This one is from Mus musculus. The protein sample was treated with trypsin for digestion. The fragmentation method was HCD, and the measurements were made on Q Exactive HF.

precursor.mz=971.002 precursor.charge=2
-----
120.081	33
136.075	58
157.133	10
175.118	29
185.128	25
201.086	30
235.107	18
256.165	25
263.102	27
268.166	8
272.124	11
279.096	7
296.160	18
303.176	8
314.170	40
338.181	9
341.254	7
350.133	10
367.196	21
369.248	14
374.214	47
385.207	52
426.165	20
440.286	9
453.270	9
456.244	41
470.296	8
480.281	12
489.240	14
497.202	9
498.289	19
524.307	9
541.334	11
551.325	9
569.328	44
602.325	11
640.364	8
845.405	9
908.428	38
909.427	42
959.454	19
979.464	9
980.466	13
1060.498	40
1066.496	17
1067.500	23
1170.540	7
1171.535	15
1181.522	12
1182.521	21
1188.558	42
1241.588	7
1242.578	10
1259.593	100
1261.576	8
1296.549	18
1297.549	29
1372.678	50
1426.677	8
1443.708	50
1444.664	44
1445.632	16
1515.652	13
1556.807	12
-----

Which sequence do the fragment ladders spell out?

The precursor ion at m/z 971.002 carries charge 2+, so its neutral mass is 1939.989 Da.

With water plus a proton (19.018) as the starting point, the y ladder from the C-terminus reads:
y1 175.118: +156.100 = R
y2 303.176: +128.058 = Q
y3 374.214: +71.038 = A
y4 489.240: +115.026 = D
y5 602.325: +113.085 = L/I
y7 845.405: +243.080 = tentatively D + Q, or E + N, order unknown
y8 959.454: +114.049 = N
y9 1060.498: +101.044 = T
y10 1188.558: +128.060 = Q
y11 1259.593: +71.035 = A
y12 1372.678: +113.085 = L/I
y13 1443.708: +71.030 = A
y14 1556.807: +113.099 = L/I
Taking the last y ion from MH+ leaves 384.19 = an unassigned stretch

The b ladder begins at 1.007 (a proton) and is read from the N-terminus:
b2 201.086: +200.079 = tentatively A + E, order unknown
b3 314.170: +113.084 = L/I
b4 385.207: +71.037 = A
b5 498.289: +113.082 = L/I
b6 569.328: +71.039 = A

These singly charged ions give only part of the sequence: <200.079>LALALAQTN<243.080>LDAQR. Mass does not tell L from I, so L stands for either.

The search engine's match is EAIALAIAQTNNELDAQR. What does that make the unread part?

Gap 200.079 -> EA (200.080)
Gap 243.080 -> NE (243.086)
The peptide's calculated mass is 1939.996 Da.

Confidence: 0.99
What each peak is:
y1	175.118
y2	303.176
y3	374.214
y4	489.240
y5	602.325
y7	845.405
y8	959.454
y9	1060.498
y10	1188.558
y11	1259.593
y12	1372.678
y13	1443.708
y14	1556.807
b2	201.086
b3	314.170
b4	385.207
b5	498.289
b6	569.328
y10-H2O	1170.540
y10-NH3	1171.535
y11-H2O	1241.588
y11-NH3	1242.578
y13-NH3	1426.677
b3-H2O	296.160
b4-H2O	367.196
b5-H2O	480.281
a5	470.296
a6	541.334
internal-AI-CO	157.133
internal-AI	185.128
internal-AIA	256.165
internal-AIAL	369.248
Probably mixed in: FDYAFDDSAPNEMVYR, 2+, precursor 970.41. Ions: b2 263.102, y2 338.181, b3 426.165, b4 497.202, y7 908.428, y8 979.464, y9 1066.496, y10 1181.522, y11 1296.549